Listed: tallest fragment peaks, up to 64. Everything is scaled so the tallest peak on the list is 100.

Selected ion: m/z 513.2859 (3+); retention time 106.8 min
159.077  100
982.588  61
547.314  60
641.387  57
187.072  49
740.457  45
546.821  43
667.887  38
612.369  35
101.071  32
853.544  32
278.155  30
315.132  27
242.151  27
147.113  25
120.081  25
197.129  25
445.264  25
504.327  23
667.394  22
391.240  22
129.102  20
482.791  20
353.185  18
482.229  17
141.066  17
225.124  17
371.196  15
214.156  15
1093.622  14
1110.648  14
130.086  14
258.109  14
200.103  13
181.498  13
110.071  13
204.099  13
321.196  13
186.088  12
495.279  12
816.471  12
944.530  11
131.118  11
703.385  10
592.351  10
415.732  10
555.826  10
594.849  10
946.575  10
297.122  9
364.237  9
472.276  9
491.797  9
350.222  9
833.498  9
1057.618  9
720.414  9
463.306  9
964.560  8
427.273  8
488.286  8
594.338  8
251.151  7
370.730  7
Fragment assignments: 147.113 = y1, 278.155 = y2, 391.240 = y3, 504.327 = y4, 641.387 = y5, 321.196 = y5 2+, 740.457 = y6, 370.730 = y6 2+, 853.544 = y7, 427.273 = y7 2+, 982.588 = y8, 491.797 = y8 2+, 1110.648 = y9, 555.826 = y9 2+, 612.369 = y10 2+, 187.072 = b2, 315.132 = b3, 129.102 = y1-H2O, 130.086 = y1-NH3, 964.560 = y8-H2O, 482.791 = y8-H2O 2+, 1093.622 = y9-NH3, 546.821 = y9-H2O 2+, 547.314 = y9-NH3 2+, 667.394 = y11-H2O 2+, 667.887 = y11-NH3 2+, 297.122 = b3-H2O, 159.077 = a2, 200.103 = AQ internal, 214.156 = QL-CO internal, 242.151 = QL internal, 251.151 = HL internal, 258.109 = QE internal, 350.222 = LVH internal, 353.185 = LQE-H2O internal, 364.237 = HLL internal, 371.196 = LQE internal, 463.306 = LVHL internal, 495.279 = HLLM internal, 101.071 = Q immonium, 110.071 = H immonium
First choice: DAQLQELVHLLMK (prob. 0.99)
PTMs: none
Monoisotopic mass: 1536.8334 Da
Backbone bonds with an ion: 11 of 12
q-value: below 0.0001
Taxon: Toxoplasma gondii
Measured neutral mass: 1536.836 Da

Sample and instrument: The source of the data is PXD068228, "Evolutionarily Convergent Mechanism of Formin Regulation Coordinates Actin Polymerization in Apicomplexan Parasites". This sample is of Toxoplasma gondii ME49 origin. The study asks how formin 1 (FRM1) in Toxoplasma gondii is positioned at the parasite apex and regulated during the switch from intracellular replication to motility. Proteins bound to beads, likely co-purifying with FRM1, were identified by mass spectrometry; this revealed a complex with a protein methyltransferase. Sample conditions: strain: ME49; extract: in-gel tryptic digest. Enzymatic digestion was performed using trypsin. The data come from Orbitrap Eclipse.